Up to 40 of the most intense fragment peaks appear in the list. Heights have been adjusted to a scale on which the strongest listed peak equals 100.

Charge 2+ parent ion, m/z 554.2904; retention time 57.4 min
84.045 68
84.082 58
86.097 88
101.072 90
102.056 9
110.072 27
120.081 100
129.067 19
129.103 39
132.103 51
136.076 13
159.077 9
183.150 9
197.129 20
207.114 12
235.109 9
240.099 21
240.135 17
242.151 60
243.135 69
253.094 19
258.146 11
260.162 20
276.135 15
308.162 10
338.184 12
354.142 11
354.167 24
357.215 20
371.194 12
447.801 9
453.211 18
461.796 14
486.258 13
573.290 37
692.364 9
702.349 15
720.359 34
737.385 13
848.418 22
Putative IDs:
1. KEVESFQQL (very strong)
Molecular formula: C49H78N12O17
Calculated monoisotopic mass: 1106.5608 Da
Backbone bonds with an ion: 7 of 8
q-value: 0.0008
Protein: Vacuolar protein sorting-associated protein 52 homolog (VPS52, Q8N1B4)
Protein's organism: Homo sapiens
Order taken from the database: K1-E2
Explained peaks: 84.045 is E-H2O immonium; 84.082 is K-NH3 immonium; 86.097 is L/I immonium; 101.072 is Q immonium; 102.056 is E immonium; 120.081 is F immonium; 132.103 is y1; 207.114 is int. SF-CO; 235.109 is int. SF; 240.135 is b2-H2O; 242.151 is y2-H2O; 243.135 is y2-NH3; 258.146 is b2; 260.162 is y2; 276.135 is int. FQ; 357.215 is b3; 371.194 is y3-NH3; 486.258 is b4; 573.290 is b5; 692.364 is a6; 702.349 is b6-H2O; 720.359 is b6; 848.418 is b7

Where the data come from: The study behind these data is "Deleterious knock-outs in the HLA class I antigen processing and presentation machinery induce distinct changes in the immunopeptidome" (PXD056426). Species: Homo sapiens. HLA-I complexes immunoprecipitated with cross-linked W6/32 antibody from 10^8 cells, C18 desalting, iRT spike-in; Easy-nLC 1200 with 450 mm C18 column, 120 min gradient, Q Exactive HF-X, DDA Top20 and DIA. Experimental condition: strain: HAP1; material: cultured cells; extract: HLA class I immunopeptides (W6/32 immunoprecipitation). Was there a digestion step? No, the peptides were measured without protease treatment. Fragmentation mode: HCD.